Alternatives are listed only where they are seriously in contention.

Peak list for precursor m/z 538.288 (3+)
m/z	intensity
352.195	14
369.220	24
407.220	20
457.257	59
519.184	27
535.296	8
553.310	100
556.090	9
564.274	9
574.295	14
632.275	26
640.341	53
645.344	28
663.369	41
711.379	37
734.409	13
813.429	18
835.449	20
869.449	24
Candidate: FLQNAAVSAASPSPPR (prob. 90%)
Molecular formula: C71H113N21O22; Calculated monoisotopic mass: 1611.8369 Da; Neutral mass: 1611.842 Da
Interpreted peaks: 369.22 y3, 553.31 y5, 640.34 y6, 711.38 y7, 869.45 y9, 574.30 b5, 645.34 b6, 352.20 y3-NH3, 535.30 y5-H2O, 813.43 b8-H2O

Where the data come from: Derived from Arabidopsis thaliana. Sample conditions: strain: Col-0; time: 2.5 weeks growth; medium: soil, 16 hour photoperiod. Proteins were proteolysed with trypsin. Instrument | Q Exactive.